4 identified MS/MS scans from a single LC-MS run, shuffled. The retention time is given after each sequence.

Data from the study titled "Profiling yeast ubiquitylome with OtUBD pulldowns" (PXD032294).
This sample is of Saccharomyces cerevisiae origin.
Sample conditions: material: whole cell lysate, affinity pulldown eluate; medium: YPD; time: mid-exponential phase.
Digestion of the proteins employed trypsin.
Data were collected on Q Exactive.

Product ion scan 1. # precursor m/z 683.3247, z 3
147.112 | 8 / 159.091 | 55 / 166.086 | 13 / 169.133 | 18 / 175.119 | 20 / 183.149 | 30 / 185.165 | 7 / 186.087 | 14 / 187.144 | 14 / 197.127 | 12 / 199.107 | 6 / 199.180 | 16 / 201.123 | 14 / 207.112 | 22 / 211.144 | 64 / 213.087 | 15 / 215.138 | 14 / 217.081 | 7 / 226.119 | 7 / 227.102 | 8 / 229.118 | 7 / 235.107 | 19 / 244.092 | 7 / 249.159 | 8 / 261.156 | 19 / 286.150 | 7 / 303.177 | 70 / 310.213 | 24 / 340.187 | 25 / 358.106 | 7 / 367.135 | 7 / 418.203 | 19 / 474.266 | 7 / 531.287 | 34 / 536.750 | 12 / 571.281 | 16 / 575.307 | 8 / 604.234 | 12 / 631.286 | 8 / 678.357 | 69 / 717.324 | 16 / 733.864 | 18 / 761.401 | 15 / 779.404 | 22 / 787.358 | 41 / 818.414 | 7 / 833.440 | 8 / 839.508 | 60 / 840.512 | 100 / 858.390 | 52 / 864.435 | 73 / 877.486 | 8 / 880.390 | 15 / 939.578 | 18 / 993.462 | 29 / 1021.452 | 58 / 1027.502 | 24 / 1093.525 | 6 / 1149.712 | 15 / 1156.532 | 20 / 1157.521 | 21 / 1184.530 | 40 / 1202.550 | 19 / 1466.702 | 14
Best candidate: REGIDTDAYYWFIDQR (confidence 99%)
Peak identities: {"159.09": "immonium W", "175.12": "y1", "286.15": "b2", "303.18": "y2", "418.20": "y3", "531.29": "y4", "571.28": "b5", "631.29": "y15^3+", "678.36": "y5", "787.36": "b7", "858.39": "b8", "864.44": "y6", "993.46": "a9", "1021.45": "b9", "1027.50": "y7", "1156.53": "a10", "1184.53": "b10"}
RT: 143.8 min

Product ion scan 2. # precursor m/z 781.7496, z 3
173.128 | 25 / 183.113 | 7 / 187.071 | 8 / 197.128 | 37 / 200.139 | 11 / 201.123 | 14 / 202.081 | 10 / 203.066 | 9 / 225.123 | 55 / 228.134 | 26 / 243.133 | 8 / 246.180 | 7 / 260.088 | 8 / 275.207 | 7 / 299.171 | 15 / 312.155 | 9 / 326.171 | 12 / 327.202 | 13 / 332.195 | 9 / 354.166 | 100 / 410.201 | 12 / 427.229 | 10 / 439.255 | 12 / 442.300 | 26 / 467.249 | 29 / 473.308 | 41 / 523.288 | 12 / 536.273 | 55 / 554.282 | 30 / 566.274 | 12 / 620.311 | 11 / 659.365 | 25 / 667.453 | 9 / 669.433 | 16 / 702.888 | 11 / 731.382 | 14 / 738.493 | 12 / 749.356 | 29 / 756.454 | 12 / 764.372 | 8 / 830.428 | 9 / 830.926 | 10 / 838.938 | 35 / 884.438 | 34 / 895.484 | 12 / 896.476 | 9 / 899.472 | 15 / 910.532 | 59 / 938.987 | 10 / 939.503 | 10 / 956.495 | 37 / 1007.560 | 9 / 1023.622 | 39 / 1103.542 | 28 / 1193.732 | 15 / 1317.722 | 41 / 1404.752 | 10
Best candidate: [Gln->pyro-Glu]-QLELSINSASPNVNHSPVPTKK (confidence 99%)
Peak identities: {"173.13": "LS-CO internal", "183.11": "LS-H2O internal", "197.13": "a2", "200.14": "IN-CO internal", "201.12": "LS internal", "202.08": "NS internal", "225.12": "b2", "228.13": "IN internal", "243.13": "LE internal", "275.21": "y2", "326.17": "a3", "327.20": "PTK internal", "354.17": "b3", "439.26": "a4", "467.25": "b4", "473.31": "y4", "536.27": "b5-H2O", "554.28": "b5", "659.37": "y12^2+", "669.43": "y6", "702.89": "y13^2+", "756.45": "y7", "830.43": "y16-NH3^2+", "830.93": "y16-NH3^2+ iso1", "838.94": "y16^2+", "895.48": "y17^2+", "938.99": "y18^2+", "1007.56": "y9", "1317.72": "y12", "1404.75": "y13"}
RT: 105.3 min

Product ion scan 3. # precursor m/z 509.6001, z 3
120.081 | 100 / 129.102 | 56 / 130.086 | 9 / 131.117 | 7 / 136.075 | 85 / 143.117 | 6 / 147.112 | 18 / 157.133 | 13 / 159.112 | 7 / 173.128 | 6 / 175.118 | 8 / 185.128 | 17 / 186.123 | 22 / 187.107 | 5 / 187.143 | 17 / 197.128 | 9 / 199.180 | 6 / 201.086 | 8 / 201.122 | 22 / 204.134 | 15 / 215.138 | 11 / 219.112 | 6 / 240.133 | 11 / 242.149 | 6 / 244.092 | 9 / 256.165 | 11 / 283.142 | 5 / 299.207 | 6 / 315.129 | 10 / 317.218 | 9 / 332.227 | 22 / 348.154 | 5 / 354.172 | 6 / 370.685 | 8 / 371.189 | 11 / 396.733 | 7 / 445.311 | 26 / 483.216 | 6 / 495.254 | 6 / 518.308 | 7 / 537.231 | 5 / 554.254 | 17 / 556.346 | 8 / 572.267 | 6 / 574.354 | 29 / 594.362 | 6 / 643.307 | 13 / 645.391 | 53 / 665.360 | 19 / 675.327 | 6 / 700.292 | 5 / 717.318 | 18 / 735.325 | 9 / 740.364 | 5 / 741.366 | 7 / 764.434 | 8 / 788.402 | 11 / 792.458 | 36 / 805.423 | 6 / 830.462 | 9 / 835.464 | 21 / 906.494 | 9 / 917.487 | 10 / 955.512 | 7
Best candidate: EKNEAYFAELGKK (confidence 95%); else EKNEAYFAELKGK (confidence 5%)
The peaks leave doubt about the order of one residue pair.
Peak identities (first sequence): {"120.08": "immonium F", "129.10": "y1-H2O", "130.09": "y1-NH3", "136.08": "immonium Y", "147.11": "y1", "186.12": "GK internal", "201.09": "EA internal", "219.11": "FA internal", "240.13": "b2-H2O", "244.09": "NE internal", "299.21": "LGK internal", "315.13": "NEA internal", "332.23": "y3", "348.15": "FAE internal", "354.17": "b3-H2O", "371.19": "AELG internal", "396.73": "y7^2+", "445.31": "y4", "483.22": "b4-H2O", "554.25": "b5-H2O", "556.35": "y5-H2O", "572.27": "b5", "574.35": "y5", "645.39": "y6", "717.32": "b6-H2O", "735.33": "b6", "792.46": "y7", "955.51": "y8"}
RT: 67.5 min

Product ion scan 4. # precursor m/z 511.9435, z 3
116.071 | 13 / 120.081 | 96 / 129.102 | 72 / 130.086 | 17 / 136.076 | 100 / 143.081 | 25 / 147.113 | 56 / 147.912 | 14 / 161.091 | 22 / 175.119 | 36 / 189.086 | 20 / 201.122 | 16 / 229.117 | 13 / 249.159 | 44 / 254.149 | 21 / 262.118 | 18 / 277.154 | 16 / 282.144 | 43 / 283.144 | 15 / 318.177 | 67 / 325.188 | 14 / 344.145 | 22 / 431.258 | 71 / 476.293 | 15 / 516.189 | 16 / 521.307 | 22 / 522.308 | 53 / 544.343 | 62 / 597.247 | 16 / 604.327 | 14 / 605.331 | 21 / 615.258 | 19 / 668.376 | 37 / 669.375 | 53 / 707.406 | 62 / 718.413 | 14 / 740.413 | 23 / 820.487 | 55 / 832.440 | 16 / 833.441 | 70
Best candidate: VGDDDLVIYLLGNK (confidence 99%)
Peak identities: {"129.10": "a2", "130.09": "y1-NH3", "136.08": "immonium Y", "147.11": "y1", "201.12": "DL-CO internal", "229.12": "DL internal", "249.16": "IY-CO internal", "277.15": "IY internal", "318.18": "y3", "344.15": "DDL internal", "431.26": "y4", "544.34": "y5", "597.25": "b6-H2O", "615.26": "b6", "707.41": "y6", "820.49": "y7"}
RT: 158.1 min